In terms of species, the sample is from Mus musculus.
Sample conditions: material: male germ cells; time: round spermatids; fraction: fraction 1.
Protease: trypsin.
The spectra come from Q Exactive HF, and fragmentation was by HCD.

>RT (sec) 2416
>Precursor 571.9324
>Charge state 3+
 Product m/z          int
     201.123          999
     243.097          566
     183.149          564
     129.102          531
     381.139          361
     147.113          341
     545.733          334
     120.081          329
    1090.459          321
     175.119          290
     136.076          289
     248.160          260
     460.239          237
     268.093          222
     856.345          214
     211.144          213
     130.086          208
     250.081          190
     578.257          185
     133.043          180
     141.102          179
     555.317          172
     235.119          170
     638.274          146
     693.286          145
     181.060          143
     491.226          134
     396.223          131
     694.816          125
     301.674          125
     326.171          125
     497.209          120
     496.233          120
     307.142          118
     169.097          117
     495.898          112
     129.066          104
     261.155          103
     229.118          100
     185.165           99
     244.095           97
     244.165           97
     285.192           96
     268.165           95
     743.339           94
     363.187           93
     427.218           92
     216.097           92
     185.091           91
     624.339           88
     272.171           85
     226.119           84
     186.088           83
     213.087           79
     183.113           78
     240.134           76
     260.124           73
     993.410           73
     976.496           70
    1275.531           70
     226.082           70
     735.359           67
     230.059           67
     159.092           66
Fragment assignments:
* 147.113 = y1 +K
* 307.142 = y2 +C[Carbamidomethyl]
* 491.226 = y4 +PS
* 578.257 = y5 +S
* 693.286 = y6 +D
* 856.345 = y7 +Y
* 993.410 = y8 +H
* 497.209 = y8++
* 1090.459 = y9 +P
* 545.733 = y9++
* 1275.531 = y11 +GQ
* 638.274 = y11++
* 694.816 = y12++ +L
* 743.339 = y13++ +P
* 495.898 = y13+++
* 229.118 = b2 +DL
* 326.171 = b3 +P
* 624.339 = b6 +LGQ
* 129.102 = y1-H2O
* 130.086 = y1-NH3
* 201.123 = a2
* 268.165 = int. PLG
* 396.223 = int. PLGQ
* 133.043 = Imm-C(cam)
* 136.076 = Imm-Y
* 496.233 = y13+++ isotope
Proposed peptide: DLPLGQPHYDSPSC[Carbamidomethyl]K (0.99)
PTMs: carbamidomethylation on C14 | Chemical formula: C74H112N20O25S | Theoretical neutral mass: 1712.7828 Da | Mass error: -4.3 ppm | Explained intensity: 47% | Bond coverage: 11 of 14 | Protein's organism: Mus musculus | Measured neutral mass: 1712.775 Da | Residues the ladder does not order: D1-L2, G5-Q6, P12-S13